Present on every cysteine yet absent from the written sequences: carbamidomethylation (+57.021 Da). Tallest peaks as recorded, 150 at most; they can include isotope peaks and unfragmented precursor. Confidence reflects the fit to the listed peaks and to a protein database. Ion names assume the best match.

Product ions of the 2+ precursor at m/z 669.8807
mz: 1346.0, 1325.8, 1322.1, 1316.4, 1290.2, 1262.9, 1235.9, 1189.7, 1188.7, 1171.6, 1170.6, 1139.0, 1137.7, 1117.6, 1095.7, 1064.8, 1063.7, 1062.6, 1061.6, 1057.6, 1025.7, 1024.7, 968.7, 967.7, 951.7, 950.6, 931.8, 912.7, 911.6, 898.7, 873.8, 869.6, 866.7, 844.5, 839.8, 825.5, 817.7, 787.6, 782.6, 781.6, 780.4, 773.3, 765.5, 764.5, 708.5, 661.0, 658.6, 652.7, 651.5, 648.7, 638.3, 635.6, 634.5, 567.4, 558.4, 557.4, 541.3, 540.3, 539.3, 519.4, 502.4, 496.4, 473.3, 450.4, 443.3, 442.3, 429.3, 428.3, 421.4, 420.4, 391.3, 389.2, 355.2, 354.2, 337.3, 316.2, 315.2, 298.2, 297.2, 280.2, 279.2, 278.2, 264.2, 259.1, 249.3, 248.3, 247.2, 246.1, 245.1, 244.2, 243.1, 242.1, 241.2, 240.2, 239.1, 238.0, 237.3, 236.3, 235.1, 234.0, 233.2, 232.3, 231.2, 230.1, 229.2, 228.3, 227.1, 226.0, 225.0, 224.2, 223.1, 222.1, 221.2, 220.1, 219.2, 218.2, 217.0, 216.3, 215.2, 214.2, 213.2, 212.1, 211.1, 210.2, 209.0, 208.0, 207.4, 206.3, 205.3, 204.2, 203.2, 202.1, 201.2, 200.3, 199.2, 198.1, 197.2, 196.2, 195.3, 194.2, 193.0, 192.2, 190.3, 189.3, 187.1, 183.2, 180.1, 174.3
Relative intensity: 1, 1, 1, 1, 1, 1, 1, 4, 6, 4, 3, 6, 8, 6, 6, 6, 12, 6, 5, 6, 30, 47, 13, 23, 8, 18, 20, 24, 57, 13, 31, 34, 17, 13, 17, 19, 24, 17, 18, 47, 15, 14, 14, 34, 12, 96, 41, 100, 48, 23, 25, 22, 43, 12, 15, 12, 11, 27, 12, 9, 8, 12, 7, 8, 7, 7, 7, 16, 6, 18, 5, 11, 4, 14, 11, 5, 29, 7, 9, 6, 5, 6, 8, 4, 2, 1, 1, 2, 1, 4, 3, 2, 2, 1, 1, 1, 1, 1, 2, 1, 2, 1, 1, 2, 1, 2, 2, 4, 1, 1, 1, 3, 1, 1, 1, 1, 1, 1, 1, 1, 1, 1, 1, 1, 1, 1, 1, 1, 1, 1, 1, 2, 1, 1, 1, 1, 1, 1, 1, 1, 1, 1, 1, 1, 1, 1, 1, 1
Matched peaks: 337.3 [y3 +DAK[Label:2H(4)]], 450.4 [y4 +L], 651.5 [y6 +NS], 764.5 [y7 +L], 911.6 [y8 +F], 1024.7 [y9 +L], 1137.7 [y10 +I], 202.1 [b2 +NS], 315.2 [b3 +I], 428.3 [b4 +L], 1117.6 [b10], 1188.7 [b11 +A], 519.4 [y5-H2O], 297.2 [b3-H2O], 557.4 [b5-H2O], 558.4 [b5-NH3], 1170.6 [b11-H2O], 1171.6 [b11-NH3], 661.0 [p-H2O^2], 765.5 [y7 isotope], 912.7 [y8 isotope], 1025.7 [y9 isotope], 1189.7 [b11 isotope]
Interpretation: NSILFLNSLDAK[Label:2H(4)] - 99%
Mods: a SILAC label on K12; Elemental formula: C60H95[2H]4N15O19; Intensity explained: 34%; Protein match: DnaJ homolog subfamily C member 10 (DNAJC10, Q8IXB1); Residues: 326-337; Species: Homo sapiens

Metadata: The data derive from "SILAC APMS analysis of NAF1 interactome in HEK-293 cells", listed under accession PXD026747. Sample source (organism): Homo sapiens. Experimental condition: strain: Flp-In T-REx 293; material: cells; time: 3 h induction. The protein sample was treated with trypsin for digestion. Acquisition was done on LTQ Orbitrap Elite. Fragment masses are of low resolution, good to about 0.5 m/z.